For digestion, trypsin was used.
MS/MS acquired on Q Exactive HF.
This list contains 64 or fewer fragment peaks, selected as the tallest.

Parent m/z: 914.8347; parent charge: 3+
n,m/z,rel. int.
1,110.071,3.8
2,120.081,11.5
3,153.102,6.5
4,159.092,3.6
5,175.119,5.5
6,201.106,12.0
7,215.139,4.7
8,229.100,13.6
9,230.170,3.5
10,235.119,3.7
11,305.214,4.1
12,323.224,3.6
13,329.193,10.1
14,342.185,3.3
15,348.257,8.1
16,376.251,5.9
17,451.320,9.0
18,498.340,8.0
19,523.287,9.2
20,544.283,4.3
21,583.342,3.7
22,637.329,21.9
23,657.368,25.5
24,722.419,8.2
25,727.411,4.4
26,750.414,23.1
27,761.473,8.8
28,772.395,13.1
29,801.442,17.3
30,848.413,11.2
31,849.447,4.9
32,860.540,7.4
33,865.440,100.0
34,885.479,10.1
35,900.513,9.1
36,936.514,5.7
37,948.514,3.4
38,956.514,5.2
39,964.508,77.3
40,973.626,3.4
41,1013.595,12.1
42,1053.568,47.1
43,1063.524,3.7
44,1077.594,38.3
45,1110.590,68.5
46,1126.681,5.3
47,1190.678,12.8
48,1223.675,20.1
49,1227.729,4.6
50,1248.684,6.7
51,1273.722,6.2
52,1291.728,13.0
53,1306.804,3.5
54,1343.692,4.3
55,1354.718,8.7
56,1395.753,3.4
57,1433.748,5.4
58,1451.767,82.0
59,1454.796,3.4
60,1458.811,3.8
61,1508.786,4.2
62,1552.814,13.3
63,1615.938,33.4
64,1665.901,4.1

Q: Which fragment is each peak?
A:
m/z 175.119: y1 +R
m/z 329.193: y3 +PG
m/z 544.283: y5 +NT
m/z 657.368: y6 +L
m/z 772.395: y7 +D
m/z 885.479: y8 +L
m/z 956.514: y9 +A
m/z 1053.568: y10 +P
m/z 1110.590: y11 +G
m/z 1223.675: y12 +L
m/z 1354.718: y13 +M
m/z 1451.767: y14 +P
m/z 1552.814: y15 +T
m/z 1665.901: y16 +L
m/z 376.251: b1 +(+304.21)-A
m/z 523.287: b2 +M(+15.99)
m/z 637.329: b3 +N
m/z 750.414: b4 +L
m/z 865.440: b5 +D
m/z 964.508: b6 +V
m/z 1077.594: b7 +L
m/z 1190.678: b8 +L
m/z 1291.728: b9 +T
m/z 1433.748: y14-H2O
m/z 801.442: b5-CH4SO
m/z 848.413: b5-NH3
m/z 900.513: b6-CH4SO
m/z 1013.595: b7-CH4SO
m/z 1126.681: b8-CH4SO
m/z 1227.729: b9-CH4SO
m/z 1273.722: b9-H2O
m/z 348.257: a1
m/z 722.419: a4
m/z 936.514: a6
m/z 201.106: internal-PM-CO
m/z 215.139: internal-LT
m/z 229.100: internal-PM
m/z 342.185: internal-PML
m/z 305.214: tag ion

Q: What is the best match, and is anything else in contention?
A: (+304.21)-AM(+15.99)NLDVLLTPMLGPALDLNTPGR (firm)

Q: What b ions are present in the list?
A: b1, b2, b3, b4, b5, b6, b7, b8 and b9.

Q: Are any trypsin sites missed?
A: No missed cleavages.

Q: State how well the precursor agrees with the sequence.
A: The calculated value is m/z 914.8333, and the resulting error is +1.5 ppm.